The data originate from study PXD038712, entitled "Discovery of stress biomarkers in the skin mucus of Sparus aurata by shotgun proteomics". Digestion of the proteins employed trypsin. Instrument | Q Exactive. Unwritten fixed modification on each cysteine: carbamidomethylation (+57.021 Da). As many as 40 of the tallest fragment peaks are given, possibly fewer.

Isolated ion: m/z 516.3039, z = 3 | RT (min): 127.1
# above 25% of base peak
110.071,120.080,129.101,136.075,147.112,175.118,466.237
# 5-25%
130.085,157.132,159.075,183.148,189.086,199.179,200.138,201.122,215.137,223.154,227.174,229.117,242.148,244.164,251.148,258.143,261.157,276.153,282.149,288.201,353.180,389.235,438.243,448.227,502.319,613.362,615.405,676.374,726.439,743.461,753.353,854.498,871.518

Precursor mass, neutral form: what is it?
1545.890 Da, i.e. (m/z − 1.00728) × 3.

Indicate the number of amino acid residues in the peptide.
Its length is 14 residues.

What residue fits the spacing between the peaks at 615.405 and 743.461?
Peak-to-peak difference 128.056; matches glutamine (Q), residue mass 128.059.

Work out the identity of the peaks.
147.112 -> y1 +K | 276.153 -> y2 +E | 389.235 -> y3 +L | 502.319 -> y4 +L | 615.405 -> y5 +L | 743.461 -> y6 +Q | 871.518 -> y7 +Q | 251.148 -> b2 +HL | 466.237 -> b5 +GSA | 282.149 -> b6^2 +P | 676.374 -> b7 +L | 129.101 -> y1-H2O | 130.085 -> y1-NH3 | 258.143 -> y2-H2O | 726.439 -> y6-NH3 | 854.498 -> y7-NH3 | 448.227 -> b5-H2O | 223.154 -> a2 | 438.243 -> a5 | 159.075 -> int(SA) | 199.179 -> int(LL-CO) | 227.174 -> int(LL) | 242.148 -> int(LQ) | 110.071 -> imm H

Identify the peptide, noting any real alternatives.
HLGSAPLQQLLLEK (confidence 0.99)

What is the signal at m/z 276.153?
m/z 276.153 is due to y2, that is, the last 2 residues (EK), charge 1+.